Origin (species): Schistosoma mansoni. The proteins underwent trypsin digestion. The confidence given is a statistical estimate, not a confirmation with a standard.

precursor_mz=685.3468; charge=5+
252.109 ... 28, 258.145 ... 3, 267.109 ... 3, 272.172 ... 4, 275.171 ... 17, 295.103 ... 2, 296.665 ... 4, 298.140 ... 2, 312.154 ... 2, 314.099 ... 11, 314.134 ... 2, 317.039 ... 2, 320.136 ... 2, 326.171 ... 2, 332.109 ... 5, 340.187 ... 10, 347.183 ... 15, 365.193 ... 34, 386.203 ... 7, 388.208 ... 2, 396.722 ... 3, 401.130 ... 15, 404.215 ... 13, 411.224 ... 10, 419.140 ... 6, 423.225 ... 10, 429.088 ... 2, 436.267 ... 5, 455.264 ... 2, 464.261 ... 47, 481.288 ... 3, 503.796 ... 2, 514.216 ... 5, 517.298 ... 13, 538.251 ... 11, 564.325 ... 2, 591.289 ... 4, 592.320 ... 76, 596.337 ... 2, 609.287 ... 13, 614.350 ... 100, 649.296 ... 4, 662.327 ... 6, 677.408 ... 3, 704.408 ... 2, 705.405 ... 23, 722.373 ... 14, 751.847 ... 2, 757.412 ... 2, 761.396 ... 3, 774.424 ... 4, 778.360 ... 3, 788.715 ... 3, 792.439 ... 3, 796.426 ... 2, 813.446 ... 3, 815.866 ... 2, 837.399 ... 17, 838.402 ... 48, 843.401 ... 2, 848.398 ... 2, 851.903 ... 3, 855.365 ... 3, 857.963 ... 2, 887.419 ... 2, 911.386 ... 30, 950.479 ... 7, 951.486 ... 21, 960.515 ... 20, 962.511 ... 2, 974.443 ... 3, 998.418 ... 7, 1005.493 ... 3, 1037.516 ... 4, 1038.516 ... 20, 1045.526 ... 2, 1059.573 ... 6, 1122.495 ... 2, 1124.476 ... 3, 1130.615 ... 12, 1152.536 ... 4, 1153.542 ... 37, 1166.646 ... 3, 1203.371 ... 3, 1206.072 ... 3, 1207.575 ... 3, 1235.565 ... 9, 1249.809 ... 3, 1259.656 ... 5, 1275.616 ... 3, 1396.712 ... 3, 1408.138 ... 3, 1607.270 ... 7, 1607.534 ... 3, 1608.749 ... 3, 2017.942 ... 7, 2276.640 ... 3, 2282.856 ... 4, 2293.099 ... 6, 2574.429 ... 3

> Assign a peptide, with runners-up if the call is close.
HNLVQISPEVGEHFDPNIHEAVFQAPLEAGK - almost certain

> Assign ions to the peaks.
252.11 is b(2) | 258.15 is y(3)-NH3 | 267.11 is int(EH) | 275.17 is y(3) | 296.67 is b(5)^2+ | 314.13 is int(SPE) | 326.17 is int(PEV) | 340.19 is int(PLE) | 347.18 is b(3)-H2O | 365.19 is b(3) | 386.20 is y(4)-H2O | 388.21 is b(7)-NH3^2+ | 396.72 is b(7)^2+ | 404.22 is y(4) | 411.22 is int(APLE) | 436.27 is a(4) | 455.26 is int(NLVQ) | 464.26 is b(4) | 517.30 is y(5) | 564.33 is a(5) | 591.29 is int(PNIHE) | 592.32 is b(5) | 596.34 is y(6)-H2O | 614.35 is y(6) | 649.30 is int(PEVGEH) | 662.33 is int(PNIHEA) | 677.41 is a(6) | 705.41 is b(6) | 774.42 is b(7)-H2O | 788.72 is b(21)^3+ | 792.44 is b(7) | 796.43 is y(8)-NH3 | 813.45 is y(8) | 843.40 is b(15)-NH3^2+ | 960.52 is y(9) | 1005.49 is b(18)-NH3^2+ | 1059.57 is y(10) | 1130.62 is y(11) | 1259.66 is y(12) | 1396.71 is y(13) | 2293.10 is b(20)
Likely also present: DTDSLDLADFEK (2+, m/z 684.81): 332.11 is b(3) | 419.14 is b(4) | 423.23 is y(3) | 538.25 is y(4) | 609.29 is y(5) | 722.37 is y(6) | 837.40 is y(7) | 950.48 is y(8) | 1037.52 is y(9) | 1152.54 is y(10)